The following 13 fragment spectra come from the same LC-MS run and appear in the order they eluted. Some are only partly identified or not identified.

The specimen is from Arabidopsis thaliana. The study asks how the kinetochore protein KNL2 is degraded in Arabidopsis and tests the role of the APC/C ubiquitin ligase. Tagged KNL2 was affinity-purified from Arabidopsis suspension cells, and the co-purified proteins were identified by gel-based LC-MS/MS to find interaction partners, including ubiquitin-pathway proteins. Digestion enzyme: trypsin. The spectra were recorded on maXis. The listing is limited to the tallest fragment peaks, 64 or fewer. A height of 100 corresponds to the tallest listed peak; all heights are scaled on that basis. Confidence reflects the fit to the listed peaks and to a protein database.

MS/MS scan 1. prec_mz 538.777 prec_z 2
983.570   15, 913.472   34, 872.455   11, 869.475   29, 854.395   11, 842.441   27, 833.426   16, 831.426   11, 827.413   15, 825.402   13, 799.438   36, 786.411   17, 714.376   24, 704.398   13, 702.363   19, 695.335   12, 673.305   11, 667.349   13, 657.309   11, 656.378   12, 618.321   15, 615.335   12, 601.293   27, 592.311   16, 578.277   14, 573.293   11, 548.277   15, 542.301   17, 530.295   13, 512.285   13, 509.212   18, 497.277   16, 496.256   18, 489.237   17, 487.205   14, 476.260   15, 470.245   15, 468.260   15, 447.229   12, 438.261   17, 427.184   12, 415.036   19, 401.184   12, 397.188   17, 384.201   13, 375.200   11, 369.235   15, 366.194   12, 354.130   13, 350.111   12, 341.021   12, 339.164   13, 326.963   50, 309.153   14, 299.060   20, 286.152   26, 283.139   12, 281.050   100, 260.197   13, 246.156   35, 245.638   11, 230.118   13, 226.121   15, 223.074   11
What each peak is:
y2+ +AR	246.156
y3+ +E	375.200
y5+ +PE	601.293
y6+ +L	714.376
y7+ +Q	842.441
y8+ +A	913.472
b4+	476.260
b6+ +PE	702.363
y4-NH3+	487.205
y7-NH3+	825.402
b4-NH3++	230.118
PEEA internal	427.184
Proposed sequence: (+26)-HAQLPEEAR
Certainty: strong
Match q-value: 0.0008

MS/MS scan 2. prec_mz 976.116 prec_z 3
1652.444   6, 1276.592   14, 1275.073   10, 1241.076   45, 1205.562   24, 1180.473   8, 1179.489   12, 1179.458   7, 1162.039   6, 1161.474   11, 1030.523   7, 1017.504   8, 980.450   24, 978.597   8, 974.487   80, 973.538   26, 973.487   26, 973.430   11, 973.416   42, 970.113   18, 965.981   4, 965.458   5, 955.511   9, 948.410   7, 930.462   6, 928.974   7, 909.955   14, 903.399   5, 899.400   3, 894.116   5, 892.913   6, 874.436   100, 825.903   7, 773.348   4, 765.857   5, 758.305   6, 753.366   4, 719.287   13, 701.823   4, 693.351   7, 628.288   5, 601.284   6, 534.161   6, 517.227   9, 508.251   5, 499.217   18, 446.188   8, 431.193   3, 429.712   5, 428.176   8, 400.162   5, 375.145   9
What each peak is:
y11++	693.351
y14++ +PPA	825.903
y15++ +P	874.436
y16++ +A	909.955
y18++ +SQ	1017.504
y21++ +DSS	1162.039
y22++ +S	1205.562
y23++ +A	1241.076
y24++ +A	1276.592
b4+	375.145
b5+ +A	446.188
b6+ +A	517.227
b8+ +SD	719.287
b13+	1179.489
b20++	973.430
y17-NH3++	965.458
b5-H2O+	428.176
b6-H2O+	499.217
b13-H2O+	1161.474
b25-NH3++	1275.073
prec-H2O+++	970.113
Proposed sequence: ESSAAASDSSSQAPPPAEKFEYQAEVSR
Certainty: strong
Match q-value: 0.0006

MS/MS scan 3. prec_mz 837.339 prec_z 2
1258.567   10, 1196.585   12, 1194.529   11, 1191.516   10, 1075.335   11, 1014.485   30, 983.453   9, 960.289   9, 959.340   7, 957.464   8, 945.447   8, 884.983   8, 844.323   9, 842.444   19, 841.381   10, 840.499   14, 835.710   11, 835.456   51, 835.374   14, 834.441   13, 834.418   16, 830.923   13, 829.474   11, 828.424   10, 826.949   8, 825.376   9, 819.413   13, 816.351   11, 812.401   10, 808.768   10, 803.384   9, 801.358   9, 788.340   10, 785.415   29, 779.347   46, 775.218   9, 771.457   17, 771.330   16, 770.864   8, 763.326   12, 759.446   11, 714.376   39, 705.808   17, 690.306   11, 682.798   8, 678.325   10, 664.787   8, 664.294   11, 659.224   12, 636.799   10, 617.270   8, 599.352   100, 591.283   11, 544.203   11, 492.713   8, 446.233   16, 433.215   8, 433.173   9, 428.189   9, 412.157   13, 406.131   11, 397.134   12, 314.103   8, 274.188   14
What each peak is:
y2+ +VR	274.188
y5+ +PEV	599.352
y6+ +D	714.376
y7+ +A	785.415
y9+ +DN	1014.485
y11+ +DE	1258.567
b6+	775.218
b8+ +NA	960.289
b9+ +D	1075.335
y12-H3PO4++	664.294
b4-H3PO4+	433.173
prec-H3PO4++	788.340
Proposed sequence: FTS(ph)DEDNADPEVVR
Certainty: strong
Competing matches: FT(ph)SDEDNADPEVVR (very weak)
The fragments leave the site open.

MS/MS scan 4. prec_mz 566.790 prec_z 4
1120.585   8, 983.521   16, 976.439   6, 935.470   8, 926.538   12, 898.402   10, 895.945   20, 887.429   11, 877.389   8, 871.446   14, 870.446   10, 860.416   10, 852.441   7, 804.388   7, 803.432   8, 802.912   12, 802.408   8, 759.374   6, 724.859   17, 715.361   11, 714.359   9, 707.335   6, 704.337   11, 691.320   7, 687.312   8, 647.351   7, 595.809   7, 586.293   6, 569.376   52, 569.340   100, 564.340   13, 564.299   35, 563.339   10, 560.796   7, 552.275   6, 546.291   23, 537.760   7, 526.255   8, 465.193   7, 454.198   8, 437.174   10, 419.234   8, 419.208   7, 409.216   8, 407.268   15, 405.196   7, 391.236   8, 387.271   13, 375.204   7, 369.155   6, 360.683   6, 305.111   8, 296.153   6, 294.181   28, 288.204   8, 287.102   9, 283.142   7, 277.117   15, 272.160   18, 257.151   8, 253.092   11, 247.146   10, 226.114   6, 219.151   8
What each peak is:
y2+ +LR	288.204
y7+	870.446
y8+ +L	983.521
y9+ +H	1120.585
y9++	560.796
y12++ +QEA	724.859
y14++ +GV	802.912
y16++ +AN(deam)	895.945
b2+ +VF	247.146
b16++	860.416
y7-H2O+	852.441
y9-NH3++	552.275
y16-NH3++	887.429
a2+	219.151
Proposed sequence: VFNLAN(deam)GVQEAHLSHTQELR
Certainty: moderate

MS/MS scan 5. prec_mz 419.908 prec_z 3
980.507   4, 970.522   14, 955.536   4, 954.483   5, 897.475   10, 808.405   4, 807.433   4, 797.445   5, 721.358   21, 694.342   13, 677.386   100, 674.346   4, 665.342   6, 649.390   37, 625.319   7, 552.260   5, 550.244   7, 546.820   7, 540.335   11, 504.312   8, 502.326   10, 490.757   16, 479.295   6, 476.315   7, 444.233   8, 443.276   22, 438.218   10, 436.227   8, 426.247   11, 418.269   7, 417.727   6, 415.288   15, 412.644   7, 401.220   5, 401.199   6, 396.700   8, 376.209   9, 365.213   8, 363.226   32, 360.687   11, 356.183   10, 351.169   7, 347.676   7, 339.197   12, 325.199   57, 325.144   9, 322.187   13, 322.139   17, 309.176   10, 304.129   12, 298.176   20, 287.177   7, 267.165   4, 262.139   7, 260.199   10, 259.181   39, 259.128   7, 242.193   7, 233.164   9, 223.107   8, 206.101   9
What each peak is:
y2+ +LK	260.199
y4+ +GT	418.269
b2+ +(+26)-FL	287.177
b3+ +R	443.276
b4+ +P	540.335
b5+ +H	677.386
b5++	339.197
b7+ +YG	897.475
y7-H2O+	797.445
b3-NH3+	426.247
b8-H2O+	980.507
b8-H2O++	490.757
a2+	259.181
a3+	415.288
YGT-H2O internal	304.129
YGT internal	322.139
Proposed sequence: (+26)-FLRPHYGTLK
Certainty: strong
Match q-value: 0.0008

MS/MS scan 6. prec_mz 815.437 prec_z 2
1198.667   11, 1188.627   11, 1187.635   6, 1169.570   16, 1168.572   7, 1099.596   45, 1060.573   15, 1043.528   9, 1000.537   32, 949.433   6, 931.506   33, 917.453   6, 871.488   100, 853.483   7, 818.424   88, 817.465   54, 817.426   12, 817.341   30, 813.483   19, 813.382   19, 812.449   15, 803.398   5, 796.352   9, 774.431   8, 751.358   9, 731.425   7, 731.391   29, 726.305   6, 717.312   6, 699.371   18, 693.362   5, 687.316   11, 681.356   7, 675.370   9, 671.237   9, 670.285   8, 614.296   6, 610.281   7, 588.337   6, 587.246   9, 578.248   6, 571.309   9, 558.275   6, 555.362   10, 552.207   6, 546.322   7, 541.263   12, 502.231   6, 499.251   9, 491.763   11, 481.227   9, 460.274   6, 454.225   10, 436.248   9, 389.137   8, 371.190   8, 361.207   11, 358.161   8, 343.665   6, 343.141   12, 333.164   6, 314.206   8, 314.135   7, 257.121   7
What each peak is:
y3+ +VDK	361.207
y4+ +V	460.274
y7+ +PSS	731.391
y8+ +S	818.424
y9+ +I	931.506
y11+ +QQ	1187.635
b3+ +SLL	314.206
b5+ +EQ	571.309
b6+ +Q	699.371
b7+ +I	812.449
b6-H2O+	681.356
LEQ internal	371.190
LEQQ internal	499.251
Proposed sequence: SLLEQQISPSSVVDK
Certainty: very strong
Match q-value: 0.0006

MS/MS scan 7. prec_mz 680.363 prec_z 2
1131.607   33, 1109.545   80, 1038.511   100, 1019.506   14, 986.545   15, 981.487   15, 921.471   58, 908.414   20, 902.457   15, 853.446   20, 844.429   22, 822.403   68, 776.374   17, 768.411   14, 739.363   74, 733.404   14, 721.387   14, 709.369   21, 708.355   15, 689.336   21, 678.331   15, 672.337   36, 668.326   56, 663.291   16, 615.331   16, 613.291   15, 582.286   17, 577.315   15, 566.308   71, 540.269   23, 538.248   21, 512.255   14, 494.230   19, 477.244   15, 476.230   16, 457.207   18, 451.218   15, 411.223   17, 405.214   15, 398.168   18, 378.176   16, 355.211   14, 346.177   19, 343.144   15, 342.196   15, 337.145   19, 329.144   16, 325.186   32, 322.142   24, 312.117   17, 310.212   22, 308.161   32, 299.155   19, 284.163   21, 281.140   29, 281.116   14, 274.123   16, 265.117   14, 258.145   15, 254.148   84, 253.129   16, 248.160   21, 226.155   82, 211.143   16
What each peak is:
y5+	577.315
y6+ +M	708.355
y7+ +N	822.403
y8+ +V	921.471
y10+ +PL	1131.607
y10++	566.308
b3-H2O+	308.161
Proposed sequence: EVPLVNMETSLK
Certainty: strong
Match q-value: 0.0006

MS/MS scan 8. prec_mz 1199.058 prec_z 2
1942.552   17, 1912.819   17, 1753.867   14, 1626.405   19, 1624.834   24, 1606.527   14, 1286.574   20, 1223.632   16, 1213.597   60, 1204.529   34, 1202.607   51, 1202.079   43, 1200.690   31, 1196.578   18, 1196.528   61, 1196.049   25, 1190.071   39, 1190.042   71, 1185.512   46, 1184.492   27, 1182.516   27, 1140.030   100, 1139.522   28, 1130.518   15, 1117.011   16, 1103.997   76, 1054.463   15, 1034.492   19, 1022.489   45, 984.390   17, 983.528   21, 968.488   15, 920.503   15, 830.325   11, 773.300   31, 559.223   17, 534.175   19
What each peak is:
y9+	983.528
y11+ +TE	1213.597
y16+	1624.834
y17+ +E	1753.867
b7+	773.300
b8+ +G	830.325
b10+ +GP	984.390
b12+ +TV	1184.492
b20++	1054.463
b21++ +V	1103.997
b22++ +A	1139.522
y11-NH3+	1196.578
b22-H2O++	1130.518
prec-H2O++	1190.042
Proposed sequence: AENEAEEGGPTVTESDIQHIVAT
Certainty: strong
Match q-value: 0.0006

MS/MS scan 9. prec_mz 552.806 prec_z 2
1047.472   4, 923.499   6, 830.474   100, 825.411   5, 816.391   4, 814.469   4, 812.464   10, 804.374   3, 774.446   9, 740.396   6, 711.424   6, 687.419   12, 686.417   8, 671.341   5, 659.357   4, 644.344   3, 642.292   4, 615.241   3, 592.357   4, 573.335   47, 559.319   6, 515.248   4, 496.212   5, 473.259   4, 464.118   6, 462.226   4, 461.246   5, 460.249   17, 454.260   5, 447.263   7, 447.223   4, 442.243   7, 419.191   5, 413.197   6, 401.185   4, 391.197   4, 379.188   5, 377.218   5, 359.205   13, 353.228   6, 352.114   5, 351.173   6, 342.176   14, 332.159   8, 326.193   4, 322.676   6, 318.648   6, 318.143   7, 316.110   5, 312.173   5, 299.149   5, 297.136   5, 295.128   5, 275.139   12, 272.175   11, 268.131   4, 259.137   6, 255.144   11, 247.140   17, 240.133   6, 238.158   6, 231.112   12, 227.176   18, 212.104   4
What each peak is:
y2+ +PR	272.175
y3+ +S	359.205
y4+ +T	460.249
y5+ +I	573.335
y6+ +I	686.417
y8+ +GS	830.474
b2+ +(+26)-TF	275.139
b3+ +G	332.159
b4+ +S	419.191
y2-NH3+	255.144
y3-NH3+	342.176
y4-H2O+	442.243
y8-H2O+	812.464
b4-H2O+	401.185
a2+	247.140
a4+	391.197
II internal	227.176
Proposed sequence: (+26)-TFGSIITSPR
Certainty: moderate

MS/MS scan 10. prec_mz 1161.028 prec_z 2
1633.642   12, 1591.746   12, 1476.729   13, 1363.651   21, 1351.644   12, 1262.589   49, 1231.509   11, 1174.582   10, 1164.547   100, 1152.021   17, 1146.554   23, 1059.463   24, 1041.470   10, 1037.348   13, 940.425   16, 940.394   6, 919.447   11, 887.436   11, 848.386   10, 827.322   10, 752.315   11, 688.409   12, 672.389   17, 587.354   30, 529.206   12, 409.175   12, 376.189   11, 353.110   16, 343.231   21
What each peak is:
y3+ +PVK	343.231
y5+ +PF	587.354
y6+ +T	688.409
y12+	1262.589
y13+ +T	1363.651
y14+ +L	1476.729
y15+ +D	1591.746
b4+	409.175
b10+	1059.463
b12+ +N(deam)G	1231.509
b16+	1633.642
b8-H2O+	827.322
b9-H2O+	940.394
b10-H2O+	1041.470
prec-H2O++	1152.021
FDL internal	376.189
Proposed sequence: FSSSSSFDLTN(deam)GGSEETPFPVK
Certainty: moderate

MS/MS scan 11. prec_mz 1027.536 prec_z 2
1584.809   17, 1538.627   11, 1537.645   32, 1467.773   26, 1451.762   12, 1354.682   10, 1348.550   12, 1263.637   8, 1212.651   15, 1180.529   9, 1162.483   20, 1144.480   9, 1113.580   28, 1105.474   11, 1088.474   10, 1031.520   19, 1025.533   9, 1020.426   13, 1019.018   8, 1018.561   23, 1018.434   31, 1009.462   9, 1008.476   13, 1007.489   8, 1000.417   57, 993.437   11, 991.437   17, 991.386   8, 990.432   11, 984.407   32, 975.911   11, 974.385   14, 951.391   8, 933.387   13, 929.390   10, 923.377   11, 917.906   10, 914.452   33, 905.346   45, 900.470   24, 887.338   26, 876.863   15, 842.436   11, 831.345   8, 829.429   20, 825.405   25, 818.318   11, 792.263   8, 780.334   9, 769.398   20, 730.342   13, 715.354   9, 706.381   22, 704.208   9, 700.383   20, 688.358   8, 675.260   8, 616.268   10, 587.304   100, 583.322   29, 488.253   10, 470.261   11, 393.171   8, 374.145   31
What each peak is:
y5+	587.304
y6+ +I	700.383
y7+ +E	829.429
y8+ +A	900.470
y10+ +NV	1113.580
y11+ +V	1212.651
y15+	1584.809
y17++ +NE	914.452
b4+	470.261
b8+	842.436
b13+	1354.682
b14+ +I	1467.773
y14-H2O+	1451.762
b8-NH3+	825.405
prec-NH3++	1019.018
Proposed sequence: LINEN(deam)GSIVNVAEIPDDLK
Certainty: strong
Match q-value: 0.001

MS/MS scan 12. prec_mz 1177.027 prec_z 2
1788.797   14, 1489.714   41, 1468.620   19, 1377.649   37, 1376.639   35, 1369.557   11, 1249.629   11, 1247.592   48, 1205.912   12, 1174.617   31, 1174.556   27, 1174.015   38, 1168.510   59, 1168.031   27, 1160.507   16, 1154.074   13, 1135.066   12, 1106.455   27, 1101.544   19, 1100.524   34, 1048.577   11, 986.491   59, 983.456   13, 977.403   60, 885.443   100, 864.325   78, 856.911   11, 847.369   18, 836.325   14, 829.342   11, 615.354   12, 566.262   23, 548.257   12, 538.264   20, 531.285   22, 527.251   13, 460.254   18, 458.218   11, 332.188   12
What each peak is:
y3+ +NAK	332.188
y4+ +Q	460.254
y5+ +A	531.285
y8+ +PQE	885.443
y9+ +T	986.491
y10+ +N	1100.524
y11+ +F	1247.592
y12+ +E	1376.639
y13+ +I	1489.714
b5+	566.262
b7+ +C(triox)F	864.325
b8+ +I	977.403
b9+ +E	1106.455
b12+ +FNT	1468.620
b5-H2O+	548.257
a5+	538.264
a7+	836.325
prec-H2O++	1168.031
prec-NH3++	1168.510
y12+ isotope	1377.649
Proposed sequence: MTLGYC(triox)FIEFNTPQEAQNAK
Certainty: strong

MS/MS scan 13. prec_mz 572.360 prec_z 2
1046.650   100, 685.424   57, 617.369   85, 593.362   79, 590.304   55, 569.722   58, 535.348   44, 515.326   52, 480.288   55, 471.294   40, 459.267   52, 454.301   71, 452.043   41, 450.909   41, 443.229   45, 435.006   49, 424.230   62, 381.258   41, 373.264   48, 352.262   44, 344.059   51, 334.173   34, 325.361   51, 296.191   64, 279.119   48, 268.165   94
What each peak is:
y4+	480.288
y5+ +L	593.362
y10+	1046.650
b3+ +PLG	268.165
y10-NH3++	515.326
Proposed sequence: PLGLGLLYLGK
Certainty: moderate